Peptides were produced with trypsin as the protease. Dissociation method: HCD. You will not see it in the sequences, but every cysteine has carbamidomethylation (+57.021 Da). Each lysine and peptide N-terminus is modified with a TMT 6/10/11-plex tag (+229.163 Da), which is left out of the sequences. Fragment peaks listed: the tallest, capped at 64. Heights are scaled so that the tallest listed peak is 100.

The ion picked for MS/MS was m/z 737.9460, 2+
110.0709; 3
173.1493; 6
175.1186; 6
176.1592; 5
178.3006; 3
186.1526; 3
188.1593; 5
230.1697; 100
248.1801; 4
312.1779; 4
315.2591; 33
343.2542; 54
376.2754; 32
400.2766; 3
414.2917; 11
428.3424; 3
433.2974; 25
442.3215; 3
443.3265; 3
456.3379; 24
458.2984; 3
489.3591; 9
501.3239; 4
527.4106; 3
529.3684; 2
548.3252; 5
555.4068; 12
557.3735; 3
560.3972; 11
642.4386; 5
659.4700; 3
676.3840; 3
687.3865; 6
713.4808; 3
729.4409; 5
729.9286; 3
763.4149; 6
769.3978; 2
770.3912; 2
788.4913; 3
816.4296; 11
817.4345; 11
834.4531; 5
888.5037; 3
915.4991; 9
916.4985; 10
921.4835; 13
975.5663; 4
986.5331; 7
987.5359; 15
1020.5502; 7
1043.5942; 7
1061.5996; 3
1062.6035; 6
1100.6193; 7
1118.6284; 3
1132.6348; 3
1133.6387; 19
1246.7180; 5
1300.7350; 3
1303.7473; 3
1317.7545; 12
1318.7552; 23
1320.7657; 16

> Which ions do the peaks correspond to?
376.2754 y1; 489.3591 y2; 560.3972 y3; 659.4700 y4; 1061.5996 y8; 1132.6348 y9; 343.2542 b1; 414.2917 b2; 501.3239 b3; 687.3865 b5; 816.4296 b6; 915.4991 b7; 986.5331 b8; 642.4386 y4-NH3; 1043.5942 y8-H2O; 315.2591 a1; 729.4409 p-NH3++; 230.1697 whole tag; 817.4345 b6 13C

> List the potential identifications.
* IASGEEVAIK, 99%

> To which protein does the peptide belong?
Casein kinase I isoform epsilon (CSNK1E, P49674, Homo sapiens), residues 29 to 38; it is shared, with other genes numbering 1.

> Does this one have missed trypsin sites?
None present.

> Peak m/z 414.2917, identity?
mz=414.2917; ion=b2; description=the first 2 residues (IA), charge 1+

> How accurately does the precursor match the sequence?
That is an error of -2.3 ppm, since the calculated m/z is 737.9477.